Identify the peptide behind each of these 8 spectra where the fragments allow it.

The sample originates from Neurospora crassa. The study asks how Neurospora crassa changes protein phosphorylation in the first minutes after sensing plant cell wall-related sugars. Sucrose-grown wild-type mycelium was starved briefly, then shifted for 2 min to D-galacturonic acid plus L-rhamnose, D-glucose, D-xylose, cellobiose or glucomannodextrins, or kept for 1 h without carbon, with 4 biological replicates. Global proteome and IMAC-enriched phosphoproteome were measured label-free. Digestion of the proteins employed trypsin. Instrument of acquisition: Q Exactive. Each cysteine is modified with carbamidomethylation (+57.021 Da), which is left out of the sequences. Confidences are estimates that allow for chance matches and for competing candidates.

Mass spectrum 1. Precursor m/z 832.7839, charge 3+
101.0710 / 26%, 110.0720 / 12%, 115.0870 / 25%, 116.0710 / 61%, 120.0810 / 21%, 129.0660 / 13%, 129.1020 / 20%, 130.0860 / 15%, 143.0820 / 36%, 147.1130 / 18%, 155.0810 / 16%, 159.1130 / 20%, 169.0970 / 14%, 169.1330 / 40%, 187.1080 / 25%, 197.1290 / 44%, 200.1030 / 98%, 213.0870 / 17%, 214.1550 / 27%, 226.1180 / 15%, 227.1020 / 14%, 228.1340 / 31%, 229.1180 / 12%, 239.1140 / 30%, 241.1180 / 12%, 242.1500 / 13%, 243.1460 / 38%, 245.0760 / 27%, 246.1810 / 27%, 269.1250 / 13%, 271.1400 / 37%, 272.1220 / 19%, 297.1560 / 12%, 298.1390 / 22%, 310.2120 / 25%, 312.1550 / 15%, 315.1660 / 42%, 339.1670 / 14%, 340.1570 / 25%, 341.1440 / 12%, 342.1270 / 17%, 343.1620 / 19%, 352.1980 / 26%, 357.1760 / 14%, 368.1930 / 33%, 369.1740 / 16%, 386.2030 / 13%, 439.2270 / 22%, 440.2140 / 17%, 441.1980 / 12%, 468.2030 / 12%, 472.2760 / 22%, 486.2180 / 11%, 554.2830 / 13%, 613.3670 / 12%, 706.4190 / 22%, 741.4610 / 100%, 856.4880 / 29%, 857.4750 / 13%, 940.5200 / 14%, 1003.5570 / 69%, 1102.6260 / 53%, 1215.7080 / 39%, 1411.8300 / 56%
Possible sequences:
  AAGAESVQIDE(me)PVLVFDLRPEVK | 35%
  AAGAE(me)SVQIDEPVLVFDLRPEVK | 35%
  AAGAESVQID(me)EPVLVFDLRPEVK | 15%
  none of these | 15%
The fragments leave the site open.
Peak labels (top candidate):
m/z 101.0710: Imm-Q
m/z 115.0870: a2
m/z 120.0810: Imm-F
m/z 129.0660: AG internal
m/z 129.1020: y1-H2O
m/z 130.0860: y1-NH3
m/z 143.0820: b2
m/z 147.1130: y1
m/z 159.1130: SV-CO internal
m/z 169.0970: SV-H2O internal
m/z 169.1330: PV-CO internal
m/z 187.1080: SV internal
m/z 197.1290: PV internal
m/z 200.1030: b3
m/z 214.1550: QI-CO internal
m/z 227.1020: PE internal
m/z 228.1340: VQ internal
m/z 229.1180: ID internal
m/z 241.1180: E(me)P internal
m/z 242.1500: QI internal
m/z 243.1460: a4
m/z 246.1810: y2
m/z 271.1400: b4
m/z 297.1560: SVQ-H2O internal
m/z 310.2120: PVL internal
m/z 315.1660: SVQ internal
m/z 357.1760: QID internal
m/z 472.2760: y4
m/z 706.4190: y12^2
m/z 741.4610: y6
m/z 856.4880: y7
m/z 1003.5570: y8
m/z 1102.6260: y9
m/z 1215.7080: y10
m/z 1411.8300: y12

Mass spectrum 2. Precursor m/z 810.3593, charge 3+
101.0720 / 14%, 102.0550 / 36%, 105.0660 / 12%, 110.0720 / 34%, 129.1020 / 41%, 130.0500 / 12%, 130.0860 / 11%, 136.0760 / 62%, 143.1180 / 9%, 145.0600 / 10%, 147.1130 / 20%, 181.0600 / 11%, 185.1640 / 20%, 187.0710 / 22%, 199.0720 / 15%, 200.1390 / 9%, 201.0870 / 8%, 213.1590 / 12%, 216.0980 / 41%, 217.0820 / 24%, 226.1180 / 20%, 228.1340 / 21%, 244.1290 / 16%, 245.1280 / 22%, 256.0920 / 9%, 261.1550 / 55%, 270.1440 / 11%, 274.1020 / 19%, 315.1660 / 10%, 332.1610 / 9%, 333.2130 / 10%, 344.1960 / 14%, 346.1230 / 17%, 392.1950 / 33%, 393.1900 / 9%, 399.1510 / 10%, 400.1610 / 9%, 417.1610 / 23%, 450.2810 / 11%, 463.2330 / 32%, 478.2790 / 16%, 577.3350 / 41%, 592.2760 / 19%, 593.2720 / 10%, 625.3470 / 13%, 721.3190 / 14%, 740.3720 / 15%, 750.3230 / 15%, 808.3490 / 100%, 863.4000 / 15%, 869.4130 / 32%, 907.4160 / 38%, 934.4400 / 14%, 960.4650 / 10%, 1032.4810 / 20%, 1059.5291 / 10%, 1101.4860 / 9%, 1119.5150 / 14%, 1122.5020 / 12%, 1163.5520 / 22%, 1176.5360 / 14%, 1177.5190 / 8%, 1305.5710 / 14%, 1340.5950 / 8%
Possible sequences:
  LNIHFDEYSGESQVSEEAMNK via the M+2 peak | 95%
Peak labels:
m/z 101.0720: Imm-Q
m/z 102.0550: Imm-E
m/z 110.0720: Imm-H
m/z 129.1020: y1-H2O
m/z 130.0860: y1-NH3
m/z 136.0760: Imm-Y
m/z 145.0600: SG internal
m/z 147.1130: y1
m/z 187.0710: GE internal
m/z 199.0720: ES-H2O internal
m/z 200.1390: a2
m/z 201.0870: EA internal
m/z 216.0980: SQ internal
m/z 217.0820: ES internal
m/z 228.1340: b2
m/z 244.1290: y2-NH3
m/z 256.0920: SGE-H2O internal
m/z 261.1550: y2
m/z 274.1020: SGE internal
m/z 315.1660: SQV internal
m/z 346.1230: SEE internal
m/z 392.1950: y3
m/z 400.1610: HFD internal
m/z 417.1610: SEEA internal
m/z 450.2810: a4
m/z 463.2330: y4
m/z 478.2790: b4
m/z 592.2760: y5
m/z 625.3470: b5
m/z 721.3190: y6
m/z 740.3720: b6
m/z 808.3490: y7
m/z 869.4130: b7
m/z 907.4160: y8
m/z 1032.4810: b8
m/z 1101.4860: b9-H2O
m/z 1119.5150: b9
m/z 1122.5020: y10
m/z 1176.5360: b10
m/z 1305.5710: b11

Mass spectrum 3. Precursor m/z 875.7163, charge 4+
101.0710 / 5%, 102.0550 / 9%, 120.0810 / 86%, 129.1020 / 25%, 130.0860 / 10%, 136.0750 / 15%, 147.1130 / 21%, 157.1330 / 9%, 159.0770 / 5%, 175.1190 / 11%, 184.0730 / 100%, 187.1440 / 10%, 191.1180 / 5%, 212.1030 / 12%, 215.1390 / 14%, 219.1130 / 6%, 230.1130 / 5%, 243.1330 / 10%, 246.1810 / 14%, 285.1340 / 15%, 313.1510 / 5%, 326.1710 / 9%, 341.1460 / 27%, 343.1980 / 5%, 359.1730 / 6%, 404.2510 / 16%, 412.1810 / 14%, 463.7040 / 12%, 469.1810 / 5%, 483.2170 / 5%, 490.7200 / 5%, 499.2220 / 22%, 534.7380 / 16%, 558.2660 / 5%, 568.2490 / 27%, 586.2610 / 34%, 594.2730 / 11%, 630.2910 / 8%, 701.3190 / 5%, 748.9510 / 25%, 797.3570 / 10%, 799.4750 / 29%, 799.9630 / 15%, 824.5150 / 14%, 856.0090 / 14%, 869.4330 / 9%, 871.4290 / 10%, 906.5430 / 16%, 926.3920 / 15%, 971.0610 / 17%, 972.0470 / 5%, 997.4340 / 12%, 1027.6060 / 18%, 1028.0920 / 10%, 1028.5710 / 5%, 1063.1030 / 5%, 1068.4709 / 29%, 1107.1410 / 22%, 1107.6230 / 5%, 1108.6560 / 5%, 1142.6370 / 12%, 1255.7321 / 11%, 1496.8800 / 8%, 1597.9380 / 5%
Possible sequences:
  FHDSVPGGEAAFASALETLTGALFQRPPLISAVK via the M+2 peak | 99%
Peak labels:
m/z 101.0710: Imm-Q
m/z 102.0550: Imm-E
m/z 120.0810: Imm-F
m/z 129.1020: y1-H2O
m/z 130.0860: y1-NH3
m/z 147.1130: y1
m/z 159.0770: AS internal
m/z 187.1440: TL-CO internal
m/z 191.1180: AF-CO internal
m/z 212.1030: PGG internal
m/z 215.1390: TL internal
m/z 219.1130: AF internal
m/z 230.1130: ASA internal
m/z 243.1330: LE internal
m/z 246.1810: y2
m/z 285.1340: b2
m/z 341.1460: PGGE internal
m/z 343.1980: ASAL internal
m/z 404.2510: y4
m/z 412.1810: PGGEA internal
m/z 463.7040: b9^2
m/z 469.1810: b4-H2O
m/z 483.2170: PGGEAA internal
m/z 499.2220: b10^2
m/z 534.7380: b11^2
m/z 558.2660: a5
m/z 568.2490: b5-H2O
m/z 586.2610: b5
m/z 748.9510: y14^2
m/z 797.3570: b8
m/z 799.4750: y15^2
m/z 824.5150: y8
m/z 856.0090: y16^2
m/z 906.5430: y17^2
m/z 926.3920: b9
m/z 971.0610: y18^2
m/z 997.4340: b10
m/z 1027.6060: y19^2
m/z 1068.4709: b11
m/z 1255.7321: y11
m/z 1496.8800: y14
m/z 1597.9380: y15

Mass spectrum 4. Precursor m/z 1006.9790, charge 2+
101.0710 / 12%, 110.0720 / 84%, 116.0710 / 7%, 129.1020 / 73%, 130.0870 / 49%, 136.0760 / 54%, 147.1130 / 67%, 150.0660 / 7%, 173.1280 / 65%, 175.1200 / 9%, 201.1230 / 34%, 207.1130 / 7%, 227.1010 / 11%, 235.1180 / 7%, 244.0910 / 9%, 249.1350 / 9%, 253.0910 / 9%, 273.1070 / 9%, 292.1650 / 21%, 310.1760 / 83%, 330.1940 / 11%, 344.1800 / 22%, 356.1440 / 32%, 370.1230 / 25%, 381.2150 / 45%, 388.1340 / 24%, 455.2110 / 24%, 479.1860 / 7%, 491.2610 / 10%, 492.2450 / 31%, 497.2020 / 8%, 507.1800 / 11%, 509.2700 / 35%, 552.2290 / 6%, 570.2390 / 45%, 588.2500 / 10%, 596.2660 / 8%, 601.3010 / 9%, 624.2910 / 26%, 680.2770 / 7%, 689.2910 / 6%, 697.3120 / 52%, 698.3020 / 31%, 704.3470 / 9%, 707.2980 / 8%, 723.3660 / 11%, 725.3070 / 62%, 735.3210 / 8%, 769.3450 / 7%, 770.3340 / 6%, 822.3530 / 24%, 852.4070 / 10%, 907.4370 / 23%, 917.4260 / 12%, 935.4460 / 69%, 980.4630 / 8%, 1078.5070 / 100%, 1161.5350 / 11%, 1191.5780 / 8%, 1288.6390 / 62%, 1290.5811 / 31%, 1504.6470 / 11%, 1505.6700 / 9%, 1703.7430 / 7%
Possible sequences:
  TVE(me)EDHPIPEEVDQAYK | 90%
Peak labels:
m/z 101.0710: Imm-Q
m/z 110.0720: Imm-H
m/z 129.1020: y1-H2O
m/z 130.0870: y1-NH3
m/z 136.0760: Imm-Y
m/z 147.1130: y1
m/z 173.1280: a2
m/z 201.1230: b2
m/z 227.1010: PE internal
m/z 235.1180: HP internal
m/z 244.0910: DQ internal
m/z 253.0910: DH internal
m/z 273.1070: E(me)E internal
m/z 292.1650: y2-H2O
m/z 310.1760: y2
m/z 344.1800: b3
m/z 356.1440: PEE internal
m/z 370.1230: E(me)ED-H2O internal
m/z 381.2150: y3
m/z 388.1340: E(me)ED internal
m/z 455.2110: b4-H2O
m/z 479.1860: EDHP internal
m/z 491.2610: y4-H2O
m/z 492.2450: y4-NH3
m/z 509.2700: y4
m/z 570.2390: b5-H2O
m/z 588.2500: b5
m/z 624.2910: y5
m/z 697.3120: a6
m/z 698.3020: PEEVDQ internal
m/z 704.3470: y12-H2O^2
m/z 707.2980: b6-H2O
m/z 723.3660: y6
m/z 725.3070: b6
m/z 822.3530: b7
m/z 852.4070: y7
m/z 917.4260: b8-H2O
m/z 935.4460: b8
m/z 1078.5070: y9
m/z 1161.5350: b10
m/z 1191.5780: y10
m/z 1288.6390: y11
m/z 1290.5811: b11

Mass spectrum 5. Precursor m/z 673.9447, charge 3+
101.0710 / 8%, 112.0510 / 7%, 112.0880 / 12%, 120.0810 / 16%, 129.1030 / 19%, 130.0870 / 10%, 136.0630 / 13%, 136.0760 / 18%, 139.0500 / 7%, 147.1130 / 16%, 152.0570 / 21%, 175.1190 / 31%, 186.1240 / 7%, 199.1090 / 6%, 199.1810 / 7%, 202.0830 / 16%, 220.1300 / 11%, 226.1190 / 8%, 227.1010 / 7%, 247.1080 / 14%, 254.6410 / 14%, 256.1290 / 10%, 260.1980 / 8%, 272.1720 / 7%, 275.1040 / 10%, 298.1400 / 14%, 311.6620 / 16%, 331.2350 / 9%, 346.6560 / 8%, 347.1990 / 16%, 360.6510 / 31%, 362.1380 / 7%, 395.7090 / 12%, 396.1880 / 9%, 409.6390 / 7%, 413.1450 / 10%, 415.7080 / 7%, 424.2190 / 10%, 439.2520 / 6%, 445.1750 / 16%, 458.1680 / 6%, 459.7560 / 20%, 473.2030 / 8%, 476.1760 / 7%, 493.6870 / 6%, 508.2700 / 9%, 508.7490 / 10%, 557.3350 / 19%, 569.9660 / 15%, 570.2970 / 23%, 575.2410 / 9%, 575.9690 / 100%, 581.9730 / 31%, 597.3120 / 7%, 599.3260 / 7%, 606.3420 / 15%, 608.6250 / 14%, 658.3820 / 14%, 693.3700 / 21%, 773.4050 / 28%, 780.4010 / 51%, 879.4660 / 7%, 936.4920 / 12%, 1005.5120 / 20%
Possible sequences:
  RRGS(ph)S(ph)NVS(ph)GVSSGFLNR | 95%
Peak labels:
m/z 112.0880: Imm-R-NH3
m/z 120.0810: Imm-F
m/z 175.1190: y1
m/z 220.1300: b4-H3PO4^2
m/z 360.6510: b6-H3PO4^2
m/z 409.6390: b6^2
m/z 439.2520: b4-H3PO4
m/z 493.6870: b8-H3PO4^2
m/z 606.3420: y5
m/z 693.3700: y6
m/z 780.4010: y7
m/z 879.4660: y8
m/z 936.4920: y9
m/z 1005.5120: y10-H3PO4

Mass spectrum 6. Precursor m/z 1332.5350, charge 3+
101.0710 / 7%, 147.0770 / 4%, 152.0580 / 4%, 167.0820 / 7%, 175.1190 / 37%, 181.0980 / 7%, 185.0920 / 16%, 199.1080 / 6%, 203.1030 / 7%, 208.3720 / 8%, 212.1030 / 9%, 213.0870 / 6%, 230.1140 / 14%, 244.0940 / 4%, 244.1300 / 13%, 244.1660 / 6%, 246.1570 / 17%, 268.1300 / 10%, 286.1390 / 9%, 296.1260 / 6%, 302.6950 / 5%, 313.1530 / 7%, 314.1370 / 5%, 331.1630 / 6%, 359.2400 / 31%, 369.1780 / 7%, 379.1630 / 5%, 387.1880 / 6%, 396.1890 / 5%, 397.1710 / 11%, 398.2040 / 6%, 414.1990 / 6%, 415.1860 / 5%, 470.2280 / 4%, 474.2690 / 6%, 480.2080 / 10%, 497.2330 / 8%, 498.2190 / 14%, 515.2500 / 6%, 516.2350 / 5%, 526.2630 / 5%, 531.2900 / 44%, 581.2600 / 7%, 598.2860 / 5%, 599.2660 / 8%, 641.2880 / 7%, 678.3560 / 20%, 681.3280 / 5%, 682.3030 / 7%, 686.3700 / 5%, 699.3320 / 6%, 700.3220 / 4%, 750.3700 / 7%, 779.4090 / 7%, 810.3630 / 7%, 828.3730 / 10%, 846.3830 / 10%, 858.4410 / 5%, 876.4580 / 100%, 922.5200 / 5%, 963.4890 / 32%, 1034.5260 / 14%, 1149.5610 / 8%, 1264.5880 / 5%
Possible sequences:
  QTTTTTT(ph)EPTAQQDQESNDNNDDDDDASPTFGDLAR via the M+1 peak | 35%
  QTTTTT(ph)TEPTAQQDQESNDNNDDDDDASPTFGDLAR via the M+1 peak | 20%
  QTTTTTTEPTAQQDQES(ph)NDNNDDDDDASPTFGDLAR via the M+1 peak | 15%
  QTTTTTTEPT(ph)AQQDQESNDNNDDDDDASPTFGDLAR via the M+1 peak | 15%
  none of these | 15%
The fragments leave the site open.
Peak labels (top candidate):
m/z 101.0710: a1
m/z 167.0820: SP-H2O internal
m/z 175.1190: y1
m/z 181.0980: PT-H2O internal
m/z 185.0920: SP internal
m/z 199.1080: PT internal
m/z 203.1030: TT internal
m/z 212.1030: b2-H2O
m/z 213.0870: b2-NH3
m/z 230.1140: b2
m/z 244.0940: QD internal
m/z 246.1570: y2
m/z 268.1300: SPT-H2O internal
m/z 286.1390: SPT internal
m/z 313.1530: b3-H2O
m/z 314.1370: b3-NH3
m/z 331.1630: b3
m/z 359.2400: y3
m/z 398.2040: PTAQ internal
m/z 414.1990: b4-H2O
m/z 415.1860: b4-NH3
m/z 474.2690: y4
m/z 515.2500: b5-H2O
m/z 516.2350: b5-NH3
m/z 526.2630: PTAQQ internal
m/z 531.2900: y5
m/z 641.2880: PTAQQD internal
m/z 678.3560: y6
m/z 779.4090: y7
m/z 846.3830: b8-H3PO4
m/z 858.4410: y8-H2O
m/z 876.4580: y8
m/z 963.4890: y9
m/z 1034.5260: y10
m/z 1149.5610: y11
m/z 1264.5880: y12

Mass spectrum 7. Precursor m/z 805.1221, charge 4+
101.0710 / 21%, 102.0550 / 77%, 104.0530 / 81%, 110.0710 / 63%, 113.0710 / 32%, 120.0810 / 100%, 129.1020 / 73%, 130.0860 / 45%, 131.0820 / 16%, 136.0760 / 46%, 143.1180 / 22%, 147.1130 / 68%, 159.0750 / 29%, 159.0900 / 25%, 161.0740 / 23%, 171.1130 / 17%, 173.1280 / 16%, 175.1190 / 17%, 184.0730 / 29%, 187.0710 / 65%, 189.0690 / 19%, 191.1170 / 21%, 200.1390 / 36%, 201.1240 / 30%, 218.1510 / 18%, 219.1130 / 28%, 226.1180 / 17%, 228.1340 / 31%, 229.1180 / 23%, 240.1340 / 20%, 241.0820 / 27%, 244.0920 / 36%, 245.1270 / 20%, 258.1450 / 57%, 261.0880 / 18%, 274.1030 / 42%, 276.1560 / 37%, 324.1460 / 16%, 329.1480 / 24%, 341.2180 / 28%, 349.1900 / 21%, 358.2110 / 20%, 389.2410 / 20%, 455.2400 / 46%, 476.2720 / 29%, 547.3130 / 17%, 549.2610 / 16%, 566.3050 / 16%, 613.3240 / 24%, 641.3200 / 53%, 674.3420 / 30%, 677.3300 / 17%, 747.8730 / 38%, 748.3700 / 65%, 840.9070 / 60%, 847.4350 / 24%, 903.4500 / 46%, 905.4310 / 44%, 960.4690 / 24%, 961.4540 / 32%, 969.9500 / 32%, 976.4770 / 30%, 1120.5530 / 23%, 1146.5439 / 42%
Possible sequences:
  AFVHWYVGEGMEEGEFSEAREDLASLEK via the M+2 peak | 99%
Peak labels:
m/z 102.0550: Imm-E
m/z 104.0530: Imm-M
m/z 110.0710: Imm-H
m/z 120.0810: Imm-F
m/z 129.1020: y1-H2O
m/z 130.0860: y1-NH3
m/z 131.0820: AS-CO internal
m/z 136.0760: Imm-Y
m/z 147.1130: y1
m/z 159.0750: AS internal
m/z 159.0900: Imm-W
m/z 161.0740: GM-CO internal
m/z 173.1280: SL-CO internal
m/z 187.0710: GE internal
m/z 189.0690: GM internal
m/z 191.1170: a2
m/z 201.1240: SL internal
m/z 219.1130: b2
m/z 229.1180: DL internal
m/z 244.0920: GEG internal
m/z 258.1450: y2-H2O
m/z 276.1560: y2
m/z 324.1460: HW internal
m/z 389.2410: y3
m/z 455.2400: b4
m/z 476.2720: y4
m/z 547.3130: y5
m/z 566.3050: y10^2
m/z 613.3240: a5
m/z 641.3200: b5
m/z 674.3420: y12^2
m/z 747.8730: y13^2
m/z 748.3700: y13^2 isotope
m/z 840.9070: y15^2
m/z 903.4500: b7
m/z 905.4310: y16^2
m/z 960.4690: b8
m/z 969.9500: y17^2
m/z 1146.5439: b10

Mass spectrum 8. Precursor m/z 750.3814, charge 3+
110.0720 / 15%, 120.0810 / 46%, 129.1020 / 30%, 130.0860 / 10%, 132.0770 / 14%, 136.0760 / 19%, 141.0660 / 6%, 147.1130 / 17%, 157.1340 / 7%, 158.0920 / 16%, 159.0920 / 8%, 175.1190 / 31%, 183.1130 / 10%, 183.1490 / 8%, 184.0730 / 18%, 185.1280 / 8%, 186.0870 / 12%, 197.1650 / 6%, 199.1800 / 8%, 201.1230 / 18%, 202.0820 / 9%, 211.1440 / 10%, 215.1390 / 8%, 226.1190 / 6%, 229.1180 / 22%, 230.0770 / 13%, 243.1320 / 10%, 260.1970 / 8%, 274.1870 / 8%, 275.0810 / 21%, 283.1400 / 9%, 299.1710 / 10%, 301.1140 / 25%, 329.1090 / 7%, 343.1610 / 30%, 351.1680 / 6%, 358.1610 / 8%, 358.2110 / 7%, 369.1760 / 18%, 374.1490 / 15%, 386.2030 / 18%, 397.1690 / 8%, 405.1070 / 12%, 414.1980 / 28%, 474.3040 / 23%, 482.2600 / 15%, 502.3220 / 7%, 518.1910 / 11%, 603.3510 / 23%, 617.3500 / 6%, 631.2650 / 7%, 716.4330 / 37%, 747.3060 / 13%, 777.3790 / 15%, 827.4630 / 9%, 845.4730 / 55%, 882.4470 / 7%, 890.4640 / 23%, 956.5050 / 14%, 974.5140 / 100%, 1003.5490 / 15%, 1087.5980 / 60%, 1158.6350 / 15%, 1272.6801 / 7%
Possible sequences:
  NCVASSAGIASNLLLCDELLK via the M+1 peak | 80%
  NCVASSAGIASN(deam)LLLCDELLK | 5%
The 1 Da shift has two readings: isotope or deamidation.
Peak labels (top candidate):
m/z 129.1020: y1-H2O
m/z 130.0860: y1-NH3
m/z 147.1130: y1
m/z 260.1970: y2
m/z 275.0810: b2
m/z 374.1490: b3
m/z 502.3220: y4
m/z 617.3500: y5
m/z 747.3060: b8
m/z 777.3790: y6
m/z 890.4640: y7
m/z 1003.5490: y8